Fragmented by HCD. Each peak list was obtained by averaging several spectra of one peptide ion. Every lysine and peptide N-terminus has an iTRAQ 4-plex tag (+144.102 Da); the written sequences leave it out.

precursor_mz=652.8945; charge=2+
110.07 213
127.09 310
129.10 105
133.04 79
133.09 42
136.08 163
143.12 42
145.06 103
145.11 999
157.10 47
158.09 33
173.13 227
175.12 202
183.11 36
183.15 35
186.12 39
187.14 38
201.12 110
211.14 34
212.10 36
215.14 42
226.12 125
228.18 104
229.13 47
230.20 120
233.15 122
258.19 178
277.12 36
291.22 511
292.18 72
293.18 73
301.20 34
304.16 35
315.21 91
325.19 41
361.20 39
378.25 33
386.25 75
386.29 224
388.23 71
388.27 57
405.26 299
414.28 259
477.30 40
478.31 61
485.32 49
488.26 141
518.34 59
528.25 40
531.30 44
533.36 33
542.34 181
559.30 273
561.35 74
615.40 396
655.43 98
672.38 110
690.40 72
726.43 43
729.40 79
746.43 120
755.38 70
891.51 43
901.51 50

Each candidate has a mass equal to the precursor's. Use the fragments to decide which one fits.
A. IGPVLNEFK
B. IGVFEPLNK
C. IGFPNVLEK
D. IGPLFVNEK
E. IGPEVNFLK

Candidate B: IGVFEPLNK. Matched b and y ion counts: 3 for A, 10 for B, 5 for C, 3 for D and 4 for E.

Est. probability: 99%
Matched peaks: tag ion at 145.11, a_1 at 230.20, b_1 at 258.19, y_1 at 291.22, int. GVF at 304.16, b_2 at 315.21, int. PLN at 325.19, a_3 at 386.29, y_2-NH3 at 388.23, y_2 at 405.26, b_3 at 414.28, y_3 at 518.34, a_4 at 533.36, b_4 at 561.35, y_4 at 615.40, b_5-H2O at 672.38, b_5 at 690.40, y_5-H2O at 726.43, y_6 at 891.51